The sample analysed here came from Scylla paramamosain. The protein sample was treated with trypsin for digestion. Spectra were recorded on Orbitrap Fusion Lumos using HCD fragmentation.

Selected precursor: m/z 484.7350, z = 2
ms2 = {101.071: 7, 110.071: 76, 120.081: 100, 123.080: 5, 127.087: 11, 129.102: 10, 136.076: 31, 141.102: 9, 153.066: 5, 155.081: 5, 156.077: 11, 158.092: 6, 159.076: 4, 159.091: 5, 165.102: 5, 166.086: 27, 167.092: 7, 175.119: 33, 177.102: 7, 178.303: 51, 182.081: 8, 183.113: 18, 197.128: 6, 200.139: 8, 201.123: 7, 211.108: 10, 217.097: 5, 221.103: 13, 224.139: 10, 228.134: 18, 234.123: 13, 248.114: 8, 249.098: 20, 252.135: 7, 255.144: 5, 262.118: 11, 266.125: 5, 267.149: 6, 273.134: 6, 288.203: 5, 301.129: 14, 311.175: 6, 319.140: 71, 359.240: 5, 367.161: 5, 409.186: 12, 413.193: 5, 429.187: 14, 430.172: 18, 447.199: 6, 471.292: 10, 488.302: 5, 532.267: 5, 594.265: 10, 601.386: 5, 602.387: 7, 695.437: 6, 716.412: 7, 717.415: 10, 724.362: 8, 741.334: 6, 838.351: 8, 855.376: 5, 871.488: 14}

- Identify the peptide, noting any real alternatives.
  INFFQHY - 99%

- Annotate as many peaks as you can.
  101.071: imm. Q | 110.071: imm. H | 120.081: imm. F | 136.076: imm. Y | 182.081: y1 | 200.139: a2 | 211.108: b2-NH3 | 228.134: b2 | 234.123: int NF-CO | 262.118: int NF | 266.125: int QH | 301.129: y2-H2O | 319.140: y2 | 409.186: int NFF | 413.193: int FQH | 429.187: y3-H2O | 430.172: y3-NH3 | 447.199: y3 | 594.265: y4 | 741.334: y5 | 838.351: y6-NH3 | 855.376: y6

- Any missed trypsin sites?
  No.

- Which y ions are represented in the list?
  y1, y2, y3, y4, y5 and y6.

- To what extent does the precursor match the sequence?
  Calculation gives m/z 484.7349, hence an error of +0.3 ppm.

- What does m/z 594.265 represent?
  m/z 594.265 = y4; the last 4 residues (FQHY), charge 1+.